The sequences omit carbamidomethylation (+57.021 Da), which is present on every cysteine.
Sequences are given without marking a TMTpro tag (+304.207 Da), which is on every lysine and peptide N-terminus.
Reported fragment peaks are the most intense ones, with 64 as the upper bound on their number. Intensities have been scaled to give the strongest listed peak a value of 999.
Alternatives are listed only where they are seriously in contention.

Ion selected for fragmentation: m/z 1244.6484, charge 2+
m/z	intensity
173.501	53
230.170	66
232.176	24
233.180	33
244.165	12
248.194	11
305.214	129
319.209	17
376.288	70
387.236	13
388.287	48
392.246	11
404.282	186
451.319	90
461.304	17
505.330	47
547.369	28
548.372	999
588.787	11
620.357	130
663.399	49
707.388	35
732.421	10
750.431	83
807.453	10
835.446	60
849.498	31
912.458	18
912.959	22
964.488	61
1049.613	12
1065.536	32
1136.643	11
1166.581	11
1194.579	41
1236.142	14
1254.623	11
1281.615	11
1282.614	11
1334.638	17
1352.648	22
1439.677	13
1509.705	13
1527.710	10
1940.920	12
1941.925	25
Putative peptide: VTDSQETESASSLVSDPK
Confidence: 99%
Modifications: only the fixed ones; Mass error: -0.6 ppm; Matched intensity: 84%; Bonds covered: 16 of 17; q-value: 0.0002; Order taken from the database: S12-L13
Annotated peaks: {"intact tag": 305.214, "a1": 376.288, "b1": 404.282, "y1": 451.319, "b2": 505.330, "y2": 548.372, "b3": 620.357, "y3": 663.399, "b4": 707.388, "y4-H2O": 732.421, "y4": 750.431, "a5": 807.453, "b5": 835.446, "y5": 849.498, "b6": 964.488, "y7": 1049.613, "b7": 1065.536, "y8": 1136.643, "a8": 1166.581, "b8": 1194.579, "prec-NH3²⁺": 1236.142, "b9": 1281.615, "b9 isotope": 1282.614, "b10-H2O": 1334.638, "b10": 1352.648, "b11": 1439.677, "b16": 1940.920, "b16 isotope": 1941.925}

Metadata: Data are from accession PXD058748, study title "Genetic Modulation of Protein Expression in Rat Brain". organism=Rattus norvegicus. The sample: material: whole brain. Protein digestion was performed with trypsin. Mass spectrometer Orbitrap Fusion, fragmentation HCD.